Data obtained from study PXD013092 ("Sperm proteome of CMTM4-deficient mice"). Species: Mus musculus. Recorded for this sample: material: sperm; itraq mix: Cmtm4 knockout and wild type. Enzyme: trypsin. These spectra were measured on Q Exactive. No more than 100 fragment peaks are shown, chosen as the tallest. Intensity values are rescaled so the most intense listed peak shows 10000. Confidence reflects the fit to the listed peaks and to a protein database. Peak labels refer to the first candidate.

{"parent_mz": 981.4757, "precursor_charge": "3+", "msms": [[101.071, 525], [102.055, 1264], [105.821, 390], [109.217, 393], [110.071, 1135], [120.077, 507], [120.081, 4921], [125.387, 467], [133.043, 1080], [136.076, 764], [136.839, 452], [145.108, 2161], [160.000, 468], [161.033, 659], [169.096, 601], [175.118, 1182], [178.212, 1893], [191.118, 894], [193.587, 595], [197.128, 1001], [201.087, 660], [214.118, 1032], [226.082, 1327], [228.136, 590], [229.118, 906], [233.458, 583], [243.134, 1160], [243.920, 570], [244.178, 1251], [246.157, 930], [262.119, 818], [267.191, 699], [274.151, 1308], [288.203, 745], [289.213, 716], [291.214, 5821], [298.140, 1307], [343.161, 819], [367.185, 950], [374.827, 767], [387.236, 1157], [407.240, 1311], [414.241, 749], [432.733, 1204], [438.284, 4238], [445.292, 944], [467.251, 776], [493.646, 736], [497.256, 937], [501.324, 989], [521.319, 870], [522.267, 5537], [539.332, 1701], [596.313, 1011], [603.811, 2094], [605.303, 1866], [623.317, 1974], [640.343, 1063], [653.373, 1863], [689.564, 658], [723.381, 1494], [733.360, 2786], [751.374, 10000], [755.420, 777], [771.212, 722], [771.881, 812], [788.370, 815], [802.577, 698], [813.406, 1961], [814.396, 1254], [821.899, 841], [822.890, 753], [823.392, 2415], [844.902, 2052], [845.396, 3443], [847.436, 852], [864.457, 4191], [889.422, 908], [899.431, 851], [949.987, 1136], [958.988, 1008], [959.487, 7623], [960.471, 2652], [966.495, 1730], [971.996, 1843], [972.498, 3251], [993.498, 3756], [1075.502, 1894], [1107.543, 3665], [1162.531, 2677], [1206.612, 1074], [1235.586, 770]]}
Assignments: Imm-Q 101.071; Imm-E 102.055; Imm-F 120.081; Imm-C(cam) 133.043; Imm-Y 136.076; cleaved tag 145.108; int(EA) 201.087; int(NV) 214.118; int(GGL) 228.136; int(VE) 229.118; int(LE) 243.134; b1 244.178; int(FGG) 262.119; y1 291.214; int(ENV) 343.161; b2 407.240; y2 438.284; y3-H2O 521.319; b3 522.267; y3 539.332; b4-H2O 605.303; b4 623.317; y4 653.373; a5 723.381; b5-H2O 733.360; b5 751.374; y5 813.406; b6-NH3 847.436; b6 864.457; y6 960.471; b7 993.498; y7 1075.502; b8 1107.543; y8 1162.531; b9 1206.612
ID: [+144.1021]-VYDTQLENVEAFGGLSDFC[+57.0215]NTFK[+144.1021] (firm, 99%)
Modifications: an iTRAQ 4-plex tag on the N-terminus, carbamidomethylation on C19 and an iTRAQ 4-plex tag on K23; Calculated mass: 2941.4048 Da; Bonds covered: 17 of 22